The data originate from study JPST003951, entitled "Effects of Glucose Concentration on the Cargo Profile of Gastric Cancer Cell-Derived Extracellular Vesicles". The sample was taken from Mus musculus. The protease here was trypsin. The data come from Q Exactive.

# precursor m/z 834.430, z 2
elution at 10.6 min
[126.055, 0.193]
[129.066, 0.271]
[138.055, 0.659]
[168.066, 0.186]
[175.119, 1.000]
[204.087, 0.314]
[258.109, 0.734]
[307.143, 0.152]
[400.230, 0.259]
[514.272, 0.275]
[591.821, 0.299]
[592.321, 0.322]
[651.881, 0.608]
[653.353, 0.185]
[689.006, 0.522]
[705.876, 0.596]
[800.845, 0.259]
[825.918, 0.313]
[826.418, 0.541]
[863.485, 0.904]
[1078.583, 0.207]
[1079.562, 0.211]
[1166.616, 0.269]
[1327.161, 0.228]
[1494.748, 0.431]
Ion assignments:
mz,ion
175.119,y1 +R
400.230,y3 +PQ
514.272,y4 +N
591.821,y10++
705.876,y12++ +VE
129.066,b2 +GA
258.109,b3 +E
653.353,y5-NH3
863.485,y7-NH3
1078.583,y9-NH3
825.918,precursor-NH3++
592.321,y10++ M+1
826.418,precursor-NH3++ M+1
Proposed peptide: GAEVESSQPLRNPQR (prob. 90%)
PTMs: none | Theoretical neutral mass: 1666.8387 Da | Matched intensity: 59% | Bond coverage: 6 of 14 | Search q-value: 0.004 | Protein's organism: Mus musculus | Neutral mass: 1666.845 Da | Order not fixed by the main ion series: G1-A2, V4-E5, S6-R11, P13-Q14